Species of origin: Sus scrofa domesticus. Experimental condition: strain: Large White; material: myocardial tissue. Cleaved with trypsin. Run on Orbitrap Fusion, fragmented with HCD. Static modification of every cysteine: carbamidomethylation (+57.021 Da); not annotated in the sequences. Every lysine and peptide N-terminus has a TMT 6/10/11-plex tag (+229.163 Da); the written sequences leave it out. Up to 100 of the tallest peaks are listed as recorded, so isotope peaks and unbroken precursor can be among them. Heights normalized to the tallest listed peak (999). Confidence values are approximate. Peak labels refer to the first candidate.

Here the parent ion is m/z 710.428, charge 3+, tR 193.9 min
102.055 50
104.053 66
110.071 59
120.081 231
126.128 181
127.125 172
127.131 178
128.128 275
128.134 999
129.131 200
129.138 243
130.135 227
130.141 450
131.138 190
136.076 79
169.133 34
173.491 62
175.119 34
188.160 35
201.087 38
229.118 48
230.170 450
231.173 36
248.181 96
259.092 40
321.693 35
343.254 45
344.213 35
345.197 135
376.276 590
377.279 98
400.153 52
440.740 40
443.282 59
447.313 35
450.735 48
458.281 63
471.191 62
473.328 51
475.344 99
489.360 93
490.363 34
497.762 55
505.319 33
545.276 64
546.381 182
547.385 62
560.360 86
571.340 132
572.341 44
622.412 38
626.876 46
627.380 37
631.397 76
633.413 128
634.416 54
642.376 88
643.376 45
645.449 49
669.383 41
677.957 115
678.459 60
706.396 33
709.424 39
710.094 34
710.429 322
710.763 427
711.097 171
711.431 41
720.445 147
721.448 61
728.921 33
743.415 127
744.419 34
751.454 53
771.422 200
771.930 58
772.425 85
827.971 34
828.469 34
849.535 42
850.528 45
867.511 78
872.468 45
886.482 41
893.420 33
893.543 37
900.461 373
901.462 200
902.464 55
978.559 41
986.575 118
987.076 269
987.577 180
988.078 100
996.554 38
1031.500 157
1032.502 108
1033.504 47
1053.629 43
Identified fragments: 376.276 y1; 475.344 y2; 645.449 y4; 849.535 y6; 1053.629 y8; 345.197 b1; 458.281 b2; 669.383 b8++; 771.422 b10++; 827.971 b11++; 710.429 parent+++; 120.081 Imm-F; 230.170 cleaved tag; 126.128 reporter; 127.125 reporter; 127.131 reporter; 128.128 reporter; 128.134 reporter; 129.131 reporter; 129.138 reporter; 130.135 reporter; 130.141 reporter; 131.138 reporter; 231.173 cleaved tag iso1; 377.279 y1 iso1; 710.763 parent+++ iso1; 711.097 parent+++ iso2; 711.431 parent+++ iso3; 771.930 b10++ iso1; 772.425 b10++ iso2; 828.469 b11++ iso1
Match: DIFNKGFGFGLVK 99%
Mods: only the fixed ones
Molecular formula: C94[13C]12H164N19[15N]3O23
Theoretical neutral mass: 2128.2653 Da
Explained intensity: 56%
Cleavages seen: 9 of 12
Precursor neutral mass: 2128.262 Da
Order not shown by the fragments: F3-K5, G6-F7
Further peaks fit a co-eluting peptide: NVQAEEMVEFSSGLK [z=3] - 443.282 b2; 489.360 y2; 546.381 y3; 571.340 b3; 633.413 y4; 642.376 b4; 720.445 y5; 867.511 y6; 900.461 b6; 996.554 y7; 1031.500 b7